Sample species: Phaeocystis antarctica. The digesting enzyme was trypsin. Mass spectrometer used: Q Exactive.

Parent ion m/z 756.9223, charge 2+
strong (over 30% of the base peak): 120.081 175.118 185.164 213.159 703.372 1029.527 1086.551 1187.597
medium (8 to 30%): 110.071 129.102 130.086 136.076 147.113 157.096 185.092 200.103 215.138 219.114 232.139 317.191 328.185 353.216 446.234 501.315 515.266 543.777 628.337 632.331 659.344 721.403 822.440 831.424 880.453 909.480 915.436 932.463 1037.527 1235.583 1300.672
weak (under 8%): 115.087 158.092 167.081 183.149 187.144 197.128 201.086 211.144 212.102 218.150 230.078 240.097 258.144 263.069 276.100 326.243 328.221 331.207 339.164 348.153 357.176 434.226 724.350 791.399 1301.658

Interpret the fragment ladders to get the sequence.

The neutral mass calculated from the precursor m/z 756.9223 and charge 2+ is 1511.830 Da.

y series, read from the C-terminus, starting from water plus a proton (19.018):
y1 175.118: +156.100 = R
y3 317.191: +142.073 = a gap consistent with A + A
y4 446.234: +129.043 = E
y(n) 632.331: +186.097 = perhaps W, or S + V (order unknown)
y(n) 703.372: +71.041 = A
y(n) 831.424: +128.052 = Q
y(n) 932.463: +101.039 = T
y(n) 1029.527: +97.064 = P
y(n) 1086.551: +57.024 = G
y(n) 1187.597: +101.046 = T
y(n) 1300.672: +113.075 = L/I
Last y ion to whole peptide (MH+): 212.17 = perhaps L/I + V (order unknown)

b series | from N-terminus | start H+ (1.007):
b2 213.159: +212.152 = perhaps L/I + V (order unknown)
b3 326.243: +113.084 = L/I

That gives <gap 212.152>LTGPTQA<gap 186.097>E<gap 142.073>R; these steps do not settle the rest. L = Leu or Ile.

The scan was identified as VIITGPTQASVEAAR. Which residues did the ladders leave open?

212.152: VI, 212.152 by calculation
186.097: SV, 186.100 by calculation
142.073: AA, 142.074 by calculation
The whole peptide comes to 1511.831 Da, against 1511.830 measured.

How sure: high, 99%
What each peak is: 158.092 [y1-NH3]; 175.118 [y1]; 185.164 [a2]; 187.144 [int IT-CO]; 197.128 [int IT-H2O]; 200.103 [int QA]; 201.086 [int EA]; 213.159 [b2]; 215.138 [int IT]; 258.144 [int ASV]; 317.191 [y3]; 326.243 [b3]; 328.221 [int IIT]; 357.176 [int TGPT]; 446.234 [y4]; 515.266 [y10++]; 543.777 [y11++]; 632.331 [y6]; 703.372 [y7]; 831.424 [y8]; 915.436 [y9-NH3]; 932.463 [y9]; 1029.527 [y10]; 1086.551 [y11]; 1187.597 [y12]; 1300.672 [y13]